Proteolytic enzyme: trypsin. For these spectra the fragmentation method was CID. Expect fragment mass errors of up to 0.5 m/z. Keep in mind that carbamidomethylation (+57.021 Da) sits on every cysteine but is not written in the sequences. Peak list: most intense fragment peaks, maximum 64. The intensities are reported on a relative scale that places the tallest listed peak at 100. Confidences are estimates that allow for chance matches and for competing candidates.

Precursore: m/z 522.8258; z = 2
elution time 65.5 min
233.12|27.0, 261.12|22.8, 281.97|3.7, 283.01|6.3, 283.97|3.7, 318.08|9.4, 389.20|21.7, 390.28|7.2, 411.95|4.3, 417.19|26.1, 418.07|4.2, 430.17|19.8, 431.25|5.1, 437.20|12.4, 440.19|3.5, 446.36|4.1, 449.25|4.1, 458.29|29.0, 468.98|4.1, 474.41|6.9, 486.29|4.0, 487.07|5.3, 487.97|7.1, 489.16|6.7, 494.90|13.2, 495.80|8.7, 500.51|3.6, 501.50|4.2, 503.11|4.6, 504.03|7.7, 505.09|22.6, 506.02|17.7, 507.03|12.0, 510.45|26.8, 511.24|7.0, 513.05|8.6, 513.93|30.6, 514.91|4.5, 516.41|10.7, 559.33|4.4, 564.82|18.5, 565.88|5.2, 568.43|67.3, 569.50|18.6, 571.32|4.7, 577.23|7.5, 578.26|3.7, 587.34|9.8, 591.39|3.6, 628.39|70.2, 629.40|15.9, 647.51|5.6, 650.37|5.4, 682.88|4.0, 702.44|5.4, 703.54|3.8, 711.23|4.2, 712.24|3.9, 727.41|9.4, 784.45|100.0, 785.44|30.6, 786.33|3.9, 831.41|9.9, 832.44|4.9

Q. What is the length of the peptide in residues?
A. Residues: 10.

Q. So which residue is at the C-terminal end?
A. Lysine, K.

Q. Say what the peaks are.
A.
458.29: y4
571.32: y5 +L
628.39: y6 +G
727.41: y7 +V
784.45: y8 +G
261.12: b2 +FL
318.08: b3 +G
417.19: b4 +V
587.34: b6 +GL
233.12: a2
389.20: a4
559.33: a6
513.93: parent-H2O^2
418.07: b4+i
629.40: y6+i

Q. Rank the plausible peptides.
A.
1. FLGVGLPTLK | secure

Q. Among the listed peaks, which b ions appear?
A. b2, b3, b4 and b6.

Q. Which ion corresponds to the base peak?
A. m/z: 784.45 | Ion: y8 | Description: the last 8 residues (GVGLPTLK), charge 1+

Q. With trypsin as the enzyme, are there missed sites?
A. No site was missed.

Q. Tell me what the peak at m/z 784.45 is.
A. m/z 784.45 is y8: the last 8 residues (GVGLPTLK), charge 1+.